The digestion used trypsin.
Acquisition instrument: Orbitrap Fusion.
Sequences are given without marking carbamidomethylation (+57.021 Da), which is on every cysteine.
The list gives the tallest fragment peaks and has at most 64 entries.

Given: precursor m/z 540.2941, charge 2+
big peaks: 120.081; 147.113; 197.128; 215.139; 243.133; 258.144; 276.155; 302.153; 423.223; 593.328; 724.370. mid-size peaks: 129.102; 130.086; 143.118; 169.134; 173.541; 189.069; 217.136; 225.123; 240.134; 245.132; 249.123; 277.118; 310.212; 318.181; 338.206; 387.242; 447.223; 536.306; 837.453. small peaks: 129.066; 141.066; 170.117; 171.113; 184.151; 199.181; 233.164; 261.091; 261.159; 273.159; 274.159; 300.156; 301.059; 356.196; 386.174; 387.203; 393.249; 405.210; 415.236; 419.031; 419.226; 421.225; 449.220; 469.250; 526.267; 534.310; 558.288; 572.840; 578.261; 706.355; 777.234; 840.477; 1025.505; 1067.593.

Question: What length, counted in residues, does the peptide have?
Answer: It has 9 residues.

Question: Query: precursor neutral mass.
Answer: 1078.574 Da, i.e. (m/z − 1.00728) × 2.

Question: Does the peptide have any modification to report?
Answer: Nope.

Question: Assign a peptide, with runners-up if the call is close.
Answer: ELLMGIFEK
Reliability: 99%

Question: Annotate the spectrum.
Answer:
- 120.081: immonium F
- 129.102: y1-H2O
- 130.086: y1-NH3
- 143.118: int. GI-CO
- 147.113: y1
- 171.113: int. GI
- 189.069: int. MG
- 215.139: a2
- 217.136: int. LM-CO
- 225.123: b2-H2O
- 233.164: int. IF-CO
- 243.133: b2
- 245.132: int. LM
- 249.123: int. FE-CO
- 258.144: y2-H2O
- 261.159: int. IF
- 276.155: y2
- 277.118: int. FE
- 302.153: int. LMG
- 318.181: int. GIF
- 338.206: b3-H2O
- 405.210: y3-H2O
- 415.236: int. LLMG
- 419.226: y7 2+
- 423.223: y3
- 447.223: int. GIFE
- 449.220: int. MGIF
- 469.250: b4-H2O
- 526.267: b5-H2O
- 536.306: y4
- 593.328: y5
- 706.355: y6-H2O
- 724.370: y6
- 837.453: y7

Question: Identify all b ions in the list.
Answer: b2.